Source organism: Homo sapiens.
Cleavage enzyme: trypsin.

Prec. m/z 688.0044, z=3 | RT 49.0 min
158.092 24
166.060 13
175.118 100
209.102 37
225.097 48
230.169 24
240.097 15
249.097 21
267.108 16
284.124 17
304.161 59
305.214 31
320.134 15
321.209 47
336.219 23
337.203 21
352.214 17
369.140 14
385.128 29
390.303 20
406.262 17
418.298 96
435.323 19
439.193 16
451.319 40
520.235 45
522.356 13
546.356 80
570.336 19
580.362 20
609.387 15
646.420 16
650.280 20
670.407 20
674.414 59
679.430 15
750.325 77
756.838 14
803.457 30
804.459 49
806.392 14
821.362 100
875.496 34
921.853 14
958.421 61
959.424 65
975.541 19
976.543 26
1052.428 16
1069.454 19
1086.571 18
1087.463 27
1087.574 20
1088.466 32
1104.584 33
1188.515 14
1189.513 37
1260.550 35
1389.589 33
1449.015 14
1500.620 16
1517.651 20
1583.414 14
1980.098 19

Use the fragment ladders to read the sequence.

With m/z 688.0044 and charge 3+, the precursor has a neutral mass of 2060.991 Da.

y ladder (C-terminus first), start = water + proton (19.018):
y1 175.118: +156.100 = R
y2 304.161: +129.043 = E
y4 520.235: +216.074 = a gap that may be D + T, or E + S (this step gives no order)
y6 750.325: +230.090 = a gap that may be E + T, or M + V (this step gives no order)
y7 821.362: +71.037 = A
y8 958.421: +137.059 = H
y9 1087.463: +129.042 = E
y10 1188.515: +101.052 = T
From the final y ion to the full peptide (MH+): 873.48 = residues not identified by this step

The b ions, taken from the N-terminus, build up from a proton (1.007):
b1 418.298: +417.291 = L/I with the terminal +304.21
b2 546.356: +128.058 = Q
b3 674.414: +128.058 = Q
b4 803.457: +129.043 = E
b6 975.541: +172.084 = a gap that may be A + T (this step gives no order)
b7 1104.584: +129.043 = E

From b 803.457, y 1188.515 and the neutral mass: 71.03 = A

Combined: [TMTpro]-LQQEATEHA[gap 230.090][gap 216.074]ER. These steps give only the mass of each gap. I and L are not distinguished.

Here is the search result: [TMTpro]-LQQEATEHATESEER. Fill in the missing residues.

Gap 230.090 -> TE (230.090)
Gap 216.074 -> SE (216.075)
Whole peptide: calculated 2060.994 Da, measured 2060.991.

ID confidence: high
Matched peaks: 175.118: y1 +R, 304.161: y2 +E, 520.235: y4 +SE, 750.325: y6 +TE, 821.362: y7 +A, 958.421: y8 +H, 1087.463: y9 +E, 1188.515: y10 +T, 418.298: b1 +[TMTpro]-L, 546.356: b2 +Q, 674.414: b3 +Q, 803.457: b4 +E, 975.541: b6 +AT, 1104.584: b7 +E, 158.092: y1-NH3, 1069.454: y9-H2O, 1086.571: b7-H2O, 806.392: b12-H2O++, 390.303: a1, 646.420: a3, 209.102: HA internal, 249.097: EH-H2O internal, 267.108: EH internal, 439.193: ATEH internal, 305.214: cleaved tag, 959.424: y8 isotope, 1087.574: b7-H2O isotope, 1088.466: y9 isotope